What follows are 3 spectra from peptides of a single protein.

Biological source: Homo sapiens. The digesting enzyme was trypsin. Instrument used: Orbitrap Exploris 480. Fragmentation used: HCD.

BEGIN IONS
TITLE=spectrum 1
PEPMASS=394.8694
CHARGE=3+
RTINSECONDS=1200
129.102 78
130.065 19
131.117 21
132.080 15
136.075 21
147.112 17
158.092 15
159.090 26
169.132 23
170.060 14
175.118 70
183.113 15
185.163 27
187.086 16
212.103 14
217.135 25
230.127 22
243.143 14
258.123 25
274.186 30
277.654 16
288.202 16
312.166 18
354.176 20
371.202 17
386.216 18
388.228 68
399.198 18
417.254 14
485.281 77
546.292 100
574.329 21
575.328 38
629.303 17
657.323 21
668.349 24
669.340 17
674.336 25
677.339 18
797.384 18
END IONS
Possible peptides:
* KAWENS(-18.01)PNVR - 0.90
Identified fragments: 158.09 y1-17, 159.09 W immonium, 175.12 y1, 183.11 b2-17, 212.10 internal PN, 230.13 internal AW-28, 243.14 y4(2+), 258.12 internal AW, 274.19 y2, 277.65 y5(2+), 371.20 y3-17, 386.22 b3, 388.23 y3, 399.20 y7(2+), 485.28 y4, 629.30 b5, 668.35 y6, 797.38 y7

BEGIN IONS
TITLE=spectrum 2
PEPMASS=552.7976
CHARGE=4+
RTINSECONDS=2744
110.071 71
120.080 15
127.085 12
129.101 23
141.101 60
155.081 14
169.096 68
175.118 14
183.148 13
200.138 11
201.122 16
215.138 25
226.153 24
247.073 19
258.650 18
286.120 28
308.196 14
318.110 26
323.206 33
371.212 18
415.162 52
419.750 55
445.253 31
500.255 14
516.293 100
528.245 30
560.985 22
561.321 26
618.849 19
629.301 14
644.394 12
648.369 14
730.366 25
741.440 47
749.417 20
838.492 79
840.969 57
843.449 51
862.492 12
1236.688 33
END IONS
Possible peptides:
* PAMDIPPIHPGMIPPKPLMR - 0.99
Identified fragments: 110.07 H immonium, 127.09 internal PG-28, 141.10 a2, 155.08 internal PG, 169.10 b2, 175.12 y1, 226.15 internal PK, 247.07 internal MD, 258.65 y4(2+), 286.12 internal PGM, 308.20 internal IPP, 318.11 internal AMD, 323.21 internal PPK, 415.16 b4, 419.75 y7(2+), 445.25 internal PPIH, 516.29 y4, 528.25 b5, 560.99 y15(3+), 561.32 y15(3+) isotope, 618.85 y11(2+), 629.30 b12(2+), 644.39 y5, 741.44 y6, 838.49 y7, 840.97 y15(2+), 1236.69 y11

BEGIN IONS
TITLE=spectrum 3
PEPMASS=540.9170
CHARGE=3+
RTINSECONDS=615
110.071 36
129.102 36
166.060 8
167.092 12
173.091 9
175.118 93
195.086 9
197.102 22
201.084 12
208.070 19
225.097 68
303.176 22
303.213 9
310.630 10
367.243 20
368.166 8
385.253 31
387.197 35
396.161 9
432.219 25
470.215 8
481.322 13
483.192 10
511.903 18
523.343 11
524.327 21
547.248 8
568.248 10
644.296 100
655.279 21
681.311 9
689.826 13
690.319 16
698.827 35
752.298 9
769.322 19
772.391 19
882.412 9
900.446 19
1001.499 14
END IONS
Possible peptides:
* SHGSNHTQKPDEQR - 0.99
Identified fragments: 110.07 H immonium, 167.09 internal HG-28, 175.12 y1, 195.09 internal HG, 197.10 a2, 225.10 b2, 303.18 y2, 310.63 b6(2+), 396.16 internal HGSN, 432.22 y3, 483.19 b5, 547.25 y4, 644.30 y5, 689.83 y12-18(2+), 690.32 y12-17(2+), 698.83 y12(2+), 772.39 y6, 900.45 y7, 1001.50 y8

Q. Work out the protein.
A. Protein PRRC2C (PRRC2C, Q9Y520).